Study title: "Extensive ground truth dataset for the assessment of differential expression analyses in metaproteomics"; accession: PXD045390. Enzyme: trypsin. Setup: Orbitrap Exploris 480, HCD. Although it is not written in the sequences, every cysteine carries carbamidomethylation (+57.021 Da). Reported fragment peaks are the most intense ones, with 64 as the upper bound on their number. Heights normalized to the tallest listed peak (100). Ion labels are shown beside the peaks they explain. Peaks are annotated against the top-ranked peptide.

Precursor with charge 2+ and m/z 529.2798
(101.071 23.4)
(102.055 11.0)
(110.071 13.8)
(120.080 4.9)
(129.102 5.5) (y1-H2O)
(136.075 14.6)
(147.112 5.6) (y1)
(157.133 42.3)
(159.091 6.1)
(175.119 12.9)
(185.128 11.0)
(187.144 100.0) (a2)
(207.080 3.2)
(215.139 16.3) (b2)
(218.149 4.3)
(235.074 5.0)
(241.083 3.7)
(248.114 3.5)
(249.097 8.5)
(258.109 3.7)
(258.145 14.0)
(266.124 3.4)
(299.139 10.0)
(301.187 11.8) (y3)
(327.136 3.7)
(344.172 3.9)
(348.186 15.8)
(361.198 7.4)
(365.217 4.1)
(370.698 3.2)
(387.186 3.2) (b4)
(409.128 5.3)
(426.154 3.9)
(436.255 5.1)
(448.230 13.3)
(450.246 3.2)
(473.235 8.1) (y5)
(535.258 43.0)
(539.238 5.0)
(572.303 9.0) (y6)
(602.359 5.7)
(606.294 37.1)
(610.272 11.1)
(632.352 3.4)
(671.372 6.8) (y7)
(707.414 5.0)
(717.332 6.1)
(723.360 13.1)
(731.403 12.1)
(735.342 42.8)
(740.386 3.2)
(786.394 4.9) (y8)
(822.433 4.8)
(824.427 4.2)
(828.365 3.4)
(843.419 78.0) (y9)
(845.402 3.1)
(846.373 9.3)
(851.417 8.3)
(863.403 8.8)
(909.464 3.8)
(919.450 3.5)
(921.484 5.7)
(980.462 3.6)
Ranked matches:
1. TIGDVVGDGPK 99%
Elemental formula: C45H76N12O17 | Theoretical neutral mass: 1056.5451 Da | Mass error: -0.1 ppm | Intensity explained: 33% | Neutral mass: 1056.545 Da | Residues the ladder does not order: T1-I2, G7-D8, G9-P10
Probably co-isolated: M(+15.99)SDTAVAFAK (2+), giving 218.149 [y2]; 235.074 [b2]; 365.217 [y3]; 436.255 [y4]; 822.433 [y8]; 909.464 [y9]